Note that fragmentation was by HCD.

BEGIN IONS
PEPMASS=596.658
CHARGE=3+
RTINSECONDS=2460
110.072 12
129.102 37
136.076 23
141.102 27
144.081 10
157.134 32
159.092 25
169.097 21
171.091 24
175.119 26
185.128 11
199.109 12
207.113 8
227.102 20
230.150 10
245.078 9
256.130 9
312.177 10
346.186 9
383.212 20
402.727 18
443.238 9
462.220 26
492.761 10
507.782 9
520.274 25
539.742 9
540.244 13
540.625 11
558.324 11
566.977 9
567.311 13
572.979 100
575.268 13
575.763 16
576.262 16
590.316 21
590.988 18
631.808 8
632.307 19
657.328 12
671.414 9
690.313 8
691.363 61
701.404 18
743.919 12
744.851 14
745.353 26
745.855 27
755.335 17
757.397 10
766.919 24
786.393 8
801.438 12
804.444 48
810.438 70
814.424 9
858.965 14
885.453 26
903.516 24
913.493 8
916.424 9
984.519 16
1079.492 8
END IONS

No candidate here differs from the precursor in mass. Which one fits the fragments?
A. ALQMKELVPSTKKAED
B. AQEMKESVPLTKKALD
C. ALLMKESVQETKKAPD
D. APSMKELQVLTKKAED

Final answer: D, APSMKELQVLTKKAED. Counting the matched b and y ions gives 6 for A, 1 for B, 4 for C and 17 for D.

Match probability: 99%
Peaks accounted for:
- a2, 141.10
- b2, 169.10
- int TK, 230.15
- y2-H2O, 245.08
- b3, 256.13
- y6++, 346.19
- y7++, 402.73
- y4, 462.22
- b9++, 492.76
- y9-NH3++, 507.78
- y14+++, 540.63
- y15+++, 572.98
- y5, 590.32
- precursor-NH3+++, 590.99
- y6, 691.36
- y12++, 701.40
- b7, 757.40
- y13++, 766.92
- y14-H2O++, 801.44
- y7, 804.44
- y14++, 810.44
- y15++, 858.97
- b8, 885.45
- y8, 903.52
- b9, 984.52